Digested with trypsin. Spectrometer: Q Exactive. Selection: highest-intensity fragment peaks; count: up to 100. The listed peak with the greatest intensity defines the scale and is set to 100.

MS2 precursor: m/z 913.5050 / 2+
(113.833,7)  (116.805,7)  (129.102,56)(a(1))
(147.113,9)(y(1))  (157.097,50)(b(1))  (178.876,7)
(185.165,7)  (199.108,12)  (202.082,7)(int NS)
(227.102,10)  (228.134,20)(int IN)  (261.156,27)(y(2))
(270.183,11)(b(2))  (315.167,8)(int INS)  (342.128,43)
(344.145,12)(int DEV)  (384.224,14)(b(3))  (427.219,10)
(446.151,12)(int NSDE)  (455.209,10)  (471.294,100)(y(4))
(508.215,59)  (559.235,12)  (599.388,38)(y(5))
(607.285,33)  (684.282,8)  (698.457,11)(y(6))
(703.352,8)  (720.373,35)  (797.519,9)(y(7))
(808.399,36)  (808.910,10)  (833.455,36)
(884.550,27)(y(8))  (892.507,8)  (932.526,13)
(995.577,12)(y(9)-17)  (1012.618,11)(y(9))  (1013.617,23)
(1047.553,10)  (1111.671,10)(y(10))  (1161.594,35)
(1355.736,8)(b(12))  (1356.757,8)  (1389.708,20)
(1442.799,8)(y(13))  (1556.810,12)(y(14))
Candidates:
1. (carb)-IINSDEVQSVVKPLNK [0.45]
2. (carb)-LINSDEVQSVVKPINK [0.45]
The I/L forms fit the peaks equally well.
Precursor neutral mass: 1824.995 Da